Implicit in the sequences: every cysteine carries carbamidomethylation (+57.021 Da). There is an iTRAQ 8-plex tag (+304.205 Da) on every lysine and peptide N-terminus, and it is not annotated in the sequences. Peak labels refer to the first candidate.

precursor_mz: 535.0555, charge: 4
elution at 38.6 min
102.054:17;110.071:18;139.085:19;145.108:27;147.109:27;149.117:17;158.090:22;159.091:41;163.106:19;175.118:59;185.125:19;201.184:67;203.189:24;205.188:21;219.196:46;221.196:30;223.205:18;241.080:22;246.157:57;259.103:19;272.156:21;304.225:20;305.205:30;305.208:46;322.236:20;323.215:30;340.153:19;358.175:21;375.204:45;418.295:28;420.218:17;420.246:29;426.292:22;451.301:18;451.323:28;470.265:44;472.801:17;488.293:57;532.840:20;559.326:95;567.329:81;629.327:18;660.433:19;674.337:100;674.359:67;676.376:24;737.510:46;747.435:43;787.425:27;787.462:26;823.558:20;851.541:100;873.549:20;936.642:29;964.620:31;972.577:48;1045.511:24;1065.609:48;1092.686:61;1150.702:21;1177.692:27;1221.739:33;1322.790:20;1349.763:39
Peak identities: 175.118 [y1+], 246.157 [y2+], 375.204 [y3+], 559.326 [y5+], 674.337 [y6+], 787.425 [y7+], 1045.511 [y9+], 737.510 [b1+], 851.541 [b2+], 1092.686 [b4+], 1221.739 [b5+], 158.090 [y1-NH3+], 358.175 [y3-NH3+], 470.265 [y4-H2O+], 823.558 [a2+], 936.642 [a3+], 102.054 [imm. E]
Rank 1: KNLQEEIDALEAR (0.99)
Molecular formula: C78[13C]14H157N25[15N]2O30
Monoisotopic mass: 2136.2000 Da
Explained intensity: 37%
Bond coverage: 10 of 12
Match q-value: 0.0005
Source protein: Prefoldin subunit 4 (PFDN4, A0ABI7WDZ5)
Protein positions: 118-130
Organism: Felis catus
Precursor neutral mass: 2136.193 Da

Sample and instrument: The sample analysed here came from Felis catus. Conditions of this sample: time: 7 days post-infection. The protease used was trypsin. Tandem mass spectra were obtained on TripleTOF 5600.